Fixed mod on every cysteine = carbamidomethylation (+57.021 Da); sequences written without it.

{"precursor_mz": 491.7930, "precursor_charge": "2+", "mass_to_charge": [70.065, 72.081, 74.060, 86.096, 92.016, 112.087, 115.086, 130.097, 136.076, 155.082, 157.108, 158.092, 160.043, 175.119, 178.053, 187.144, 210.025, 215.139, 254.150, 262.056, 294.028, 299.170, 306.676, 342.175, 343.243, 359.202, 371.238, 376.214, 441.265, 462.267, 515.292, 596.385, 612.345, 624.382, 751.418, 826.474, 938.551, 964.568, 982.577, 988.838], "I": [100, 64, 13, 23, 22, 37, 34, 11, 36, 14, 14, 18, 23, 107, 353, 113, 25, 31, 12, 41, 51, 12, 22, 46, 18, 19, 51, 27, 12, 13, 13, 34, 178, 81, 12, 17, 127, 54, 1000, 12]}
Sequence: RTLPKPDR
Reliability: 0.98
Modified residues: none
Calculated monoisotopic mass: 981.5720 Da
Error: -0.5 ppm
Bonds covered: 5 of 7
Taxon: Mus musculus
Precursor neutral mass: 981.571 Da
Ions assigned:
| m/z | ion |
|---|---|
| 175.119 | y1 |
| 515.292 | y4 |
| 612.345 | y5 |
| 306.676 | y5²⁺ |
| 826.474 | y7 |
| 371.238 | b3 |
| 596.385 | b5 |
| 157.108 | y1-H2O |
| 158.092 | y1-NH3 |
| 343.243 | a3 |
| 982.577 | precursor |
| 70.065 | immonium P |
| 74.060 | immonium T |
| 86.096 | immonium L/I |
| 112.087 | immonium R-NH3 |

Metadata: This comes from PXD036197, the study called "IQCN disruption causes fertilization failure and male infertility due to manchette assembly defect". Taxon: Mus musculus. Peptides were generated by digestion with trypsin. Acquisition was done on Q Exactive HF. Charge deconvolution was applied to those fragments whose charge was readable.